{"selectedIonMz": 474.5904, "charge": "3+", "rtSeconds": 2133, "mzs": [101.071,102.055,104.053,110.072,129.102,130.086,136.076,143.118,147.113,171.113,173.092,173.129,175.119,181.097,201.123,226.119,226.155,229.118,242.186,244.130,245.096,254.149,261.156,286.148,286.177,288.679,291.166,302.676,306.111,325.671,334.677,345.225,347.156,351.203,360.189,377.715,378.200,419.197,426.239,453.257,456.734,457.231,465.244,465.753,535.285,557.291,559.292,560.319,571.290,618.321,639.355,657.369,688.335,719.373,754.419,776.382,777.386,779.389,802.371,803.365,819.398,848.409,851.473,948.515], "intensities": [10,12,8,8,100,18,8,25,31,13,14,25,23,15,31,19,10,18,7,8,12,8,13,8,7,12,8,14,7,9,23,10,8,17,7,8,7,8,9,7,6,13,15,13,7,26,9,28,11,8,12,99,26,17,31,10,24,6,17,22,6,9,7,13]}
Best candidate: M[Oxidation]PTKPPPPSQAVR
ID confidence: very strong
Calculated mass: 1420.7497 Da
Precursor error: -0.2 ppm
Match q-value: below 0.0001
Observed mass: 1420.749 Da
Order not fixed by the main ion series: M1-P2, T3-K4, S9-Q10, A11-V12
Fragment annotation:
101.071	Q immonium
104.053	M immonium
175.119	y(1)
181.097	b(2)-CH4SO
245.096	b(2)
286.148	b(5)(2+)
325.671	b(6)-H2O(2+)
334.677	b(6)(2+)
345.225	y(3)
377.715	y(7)(2+)
426.239	y(8)(2+)
453.257	prec-CH4SO(3+)
560.319	y(5)
571.290	b(5)
639.355	y(6)-H2O
657.369	y(6)
754.419	y(7)
851.473	y(8)
948.515	y(9)

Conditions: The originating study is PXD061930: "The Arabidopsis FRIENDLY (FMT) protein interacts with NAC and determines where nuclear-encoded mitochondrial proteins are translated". Source species: Arabidopsis thaliana. Conditions of this sample: material: seedlings; time: 8 days growth, 6 h biotin labelling; medium: liquid medium; extract: streptavidin-purified biotinylated proteins, on-bead trypsin digest. Digest: trypsin. These spectra were measured on Q Exactive Plus.